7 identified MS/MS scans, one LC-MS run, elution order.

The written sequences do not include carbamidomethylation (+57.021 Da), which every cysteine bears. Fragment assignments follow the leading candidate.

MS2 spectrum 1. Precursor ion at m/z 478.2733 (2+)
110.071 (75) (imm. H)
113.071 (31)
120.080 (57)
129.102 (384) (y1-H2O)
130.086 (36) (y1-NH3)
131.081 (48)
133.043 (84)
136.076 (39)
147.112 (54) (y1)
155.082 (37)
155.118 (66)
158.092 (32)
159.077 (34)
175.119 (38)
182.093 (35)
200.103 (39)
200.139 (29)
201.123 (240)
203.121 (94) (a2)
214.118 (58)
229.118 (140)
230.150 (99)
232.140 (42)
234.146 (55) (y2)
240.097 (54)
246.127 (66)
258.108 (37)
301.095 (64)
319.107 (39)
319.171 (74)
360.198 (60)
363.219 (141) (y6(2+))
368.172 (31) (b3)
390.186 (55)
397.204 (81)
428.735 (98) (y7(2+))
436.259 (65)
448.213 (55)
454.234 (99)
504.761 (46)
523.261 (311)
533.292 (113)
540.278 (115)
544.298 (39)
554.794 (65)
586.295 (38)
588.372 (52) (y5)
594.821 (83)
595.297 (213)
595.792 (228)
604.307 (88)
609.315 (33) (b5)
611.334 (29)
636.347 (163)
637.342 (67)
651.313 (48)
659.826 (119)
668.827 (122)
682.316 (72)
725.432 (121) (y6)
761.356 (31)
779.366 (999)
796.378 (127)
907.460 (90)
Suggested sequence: VMHQIISK - 90%
Another precursor seems to contribute: VEQATKPSFESGR (3+), giving 175.119 is y1; 229.118 is b2; 232.140 is y2; 319.171 is y3; 448.213 is y4; 682.316 is y6; 779.366 is y7; 907.460 is y8

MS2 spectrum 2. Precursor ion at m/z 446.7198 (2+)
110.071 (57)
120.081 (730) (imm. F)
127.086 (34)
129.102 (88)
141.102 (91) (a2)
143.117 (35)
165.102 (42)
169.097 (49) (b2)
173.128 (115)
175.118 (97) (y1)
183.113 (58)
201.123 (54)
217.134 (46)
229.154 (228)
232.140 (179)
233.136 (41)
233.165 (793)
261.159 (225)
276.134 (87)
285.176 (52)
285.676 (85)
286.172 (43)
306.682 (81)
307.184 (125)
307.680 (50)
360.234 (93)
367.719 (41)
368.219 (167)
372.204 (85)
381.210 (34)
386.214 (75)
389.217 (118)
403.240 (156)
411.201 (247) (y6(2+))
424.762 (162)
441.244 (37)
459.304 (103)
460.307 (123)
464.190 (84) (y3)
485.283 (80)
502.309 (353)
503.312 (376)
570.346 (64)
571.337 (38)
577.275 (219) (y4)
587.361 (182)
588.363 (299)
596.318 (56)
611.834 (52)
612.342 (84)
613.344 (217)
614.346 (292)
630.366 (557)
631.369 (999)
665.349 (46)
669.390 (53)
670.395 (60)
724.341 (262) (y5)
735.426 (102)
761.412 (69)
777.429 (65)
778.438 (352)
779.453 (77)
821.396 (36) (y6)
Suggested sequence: APFLCER - 98%

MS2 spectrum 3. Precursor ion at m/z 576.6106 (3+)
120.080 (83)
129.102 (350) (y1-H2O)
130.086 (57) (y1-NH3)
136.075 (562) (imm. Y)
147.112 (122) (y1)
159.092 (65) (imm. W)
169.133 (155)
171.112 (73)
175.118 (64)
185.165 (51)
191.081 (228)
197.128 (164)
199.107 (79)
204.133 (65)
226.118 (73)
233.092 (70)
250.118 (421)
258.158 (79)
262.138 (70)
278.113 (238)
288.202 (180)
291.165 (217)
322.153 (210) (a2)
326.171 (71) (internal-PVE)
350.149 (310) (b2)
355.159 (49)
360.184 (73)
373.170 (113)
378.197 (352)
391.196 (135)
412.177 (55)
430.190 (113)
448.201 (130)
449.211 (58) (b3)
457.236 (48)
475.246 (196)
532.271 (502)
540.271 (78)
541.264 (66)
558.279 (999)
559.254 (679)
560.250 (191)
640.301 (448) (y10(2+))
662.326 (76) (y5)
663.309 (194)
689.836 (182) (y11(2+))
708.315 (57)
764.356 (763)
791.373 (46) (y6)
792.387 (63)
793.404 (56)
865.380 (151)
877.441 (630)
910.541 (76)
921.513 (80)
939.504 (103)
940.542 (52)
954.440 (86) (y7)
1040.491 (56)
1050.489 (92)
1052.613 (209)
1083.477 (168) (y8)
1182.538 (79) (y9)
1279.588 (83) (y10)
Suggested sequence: YWVPVEYEEEEKK - 99%

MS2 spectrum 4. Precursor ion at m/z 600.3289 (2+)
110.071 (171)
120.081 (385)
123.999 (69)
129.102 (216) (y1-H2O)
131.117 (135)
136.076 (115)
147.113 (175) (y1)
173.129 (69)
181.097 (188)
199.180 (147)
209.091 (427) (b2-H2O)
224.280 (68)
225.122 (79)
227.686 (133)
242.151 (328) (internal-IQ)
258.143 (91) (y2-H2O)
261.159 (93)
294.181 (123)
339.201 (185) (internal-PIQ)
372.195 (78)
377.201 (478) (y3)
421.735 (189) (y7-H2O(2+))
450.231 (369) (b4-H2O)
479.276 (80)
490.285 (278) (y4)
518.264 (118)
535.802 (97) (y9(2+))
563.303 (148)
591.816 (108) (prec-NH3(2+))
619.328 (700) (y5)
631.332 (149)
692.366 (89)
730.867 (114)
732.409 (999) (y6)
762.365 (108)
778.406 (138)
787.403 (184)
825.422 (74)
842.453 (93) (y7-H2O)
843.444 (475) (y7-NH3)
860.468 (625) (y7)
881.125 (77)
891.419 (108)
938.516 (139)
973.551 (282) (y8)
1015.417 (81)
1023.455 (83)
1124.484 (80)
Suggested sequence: EPIQLEITEK - 99%

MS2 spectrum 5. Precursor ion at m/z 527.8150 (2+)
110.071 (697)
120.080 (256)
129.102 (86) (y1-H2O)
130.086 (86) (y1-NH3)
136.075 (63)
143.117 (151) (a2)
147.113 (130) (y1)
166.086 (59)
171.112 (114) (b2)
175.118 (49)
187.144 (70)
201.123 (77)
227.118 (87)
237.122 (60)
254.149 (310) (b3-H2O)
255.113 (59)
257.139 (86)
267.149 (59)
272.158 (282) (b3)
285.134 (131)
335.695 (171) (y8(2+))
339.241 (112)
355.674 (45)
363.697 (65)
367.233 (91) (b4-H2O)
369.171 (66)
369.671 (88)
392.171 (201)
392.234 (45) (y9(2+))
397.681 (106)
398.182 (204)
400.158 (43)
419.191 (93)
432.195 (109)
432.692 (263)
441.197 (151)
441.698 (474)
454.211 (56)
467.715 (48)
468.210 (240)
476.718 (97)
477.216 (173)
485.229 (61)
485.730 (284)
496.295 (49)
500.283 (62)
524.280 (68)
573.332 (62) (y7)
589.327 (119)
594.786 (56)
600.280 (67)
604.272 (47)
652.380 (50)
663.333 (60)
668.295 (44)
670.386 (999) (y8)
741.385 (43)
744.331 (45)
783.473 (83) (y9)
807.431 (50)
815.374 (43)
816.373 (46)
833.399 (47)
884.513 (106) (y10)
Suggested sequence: GLTLPGAGAGIK - 90%

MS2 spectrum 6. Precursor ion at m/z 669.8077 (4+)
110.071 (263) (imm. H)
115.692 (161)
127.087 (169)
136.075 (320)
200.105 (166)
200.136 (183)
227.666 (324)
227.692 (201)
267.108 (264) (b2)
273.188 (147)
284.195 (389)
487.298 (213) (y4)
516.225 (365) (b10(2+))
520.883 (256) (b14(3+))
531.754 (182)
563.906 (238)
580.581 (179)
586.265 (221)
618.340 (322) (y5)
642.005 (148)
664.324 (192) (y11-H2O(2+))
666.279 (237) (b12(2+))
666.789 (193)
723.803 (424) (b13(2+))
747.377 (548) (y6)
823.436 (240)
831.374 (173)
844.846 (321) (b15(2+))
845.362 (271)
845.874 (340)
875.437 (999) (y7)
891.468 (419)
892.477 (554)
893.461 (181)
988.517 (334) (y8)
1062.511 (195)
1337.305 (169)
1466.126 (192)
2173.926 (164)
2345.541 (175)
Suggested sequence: HEISPGHDGTWNDNQLQEMAQLR - 90%

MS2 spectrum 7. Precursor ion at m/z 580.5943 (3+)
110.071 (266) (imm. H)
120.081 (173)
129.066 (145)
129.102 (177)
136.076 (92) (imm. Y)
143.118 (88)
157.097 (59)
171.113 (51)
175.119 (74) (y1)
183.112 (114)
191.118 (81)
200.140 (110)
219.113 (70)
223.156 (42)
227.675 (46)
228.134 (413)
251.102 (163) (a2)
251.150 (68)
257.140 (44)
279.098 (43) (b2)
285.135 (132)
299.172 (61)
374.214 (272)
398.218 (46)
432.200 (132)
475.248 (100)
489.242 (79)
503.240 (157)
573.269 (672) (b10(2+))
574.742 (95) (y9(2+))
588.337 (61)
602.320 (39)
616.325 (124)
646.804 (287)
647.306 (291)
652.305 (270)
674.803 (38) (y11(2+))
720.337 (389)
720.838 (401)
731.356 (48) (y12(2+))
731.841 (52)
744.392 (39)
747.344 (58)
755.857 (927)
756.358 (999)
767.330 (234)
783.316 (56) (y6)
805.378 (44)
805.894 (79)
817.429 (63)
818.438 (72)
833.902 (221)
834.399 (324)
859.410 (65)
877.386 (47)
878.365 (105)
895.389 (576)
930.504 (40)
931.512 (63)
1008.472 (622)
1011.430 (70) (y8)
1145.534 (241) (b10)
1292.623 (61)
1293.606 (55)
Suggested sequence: DYLSLHDISTEMCR - 98%
Another precursor seems to contribute: AGVAFFHLQDYDQAR (3+), giving 129.066 is b2; 228.134 is b3; 299.172 is b4; 374.214 is y3; 489.242 is y4; 652.305 is y5; 767.330 is y6; 895.389 is y7; 1008.472 is y8

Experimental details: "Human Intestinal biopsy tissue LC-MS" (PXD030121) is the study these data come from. Taxonomy: Homo sapiens. Experimental condition: material: colon biopsy tissue; clinical group: severe ulcerative colitis; treatment: none (no infliximab history). Proteins were cut into peptides with trypsin. The instrument in this experiment was Orbitrap Exploris 480; ions were fragmented by HCD.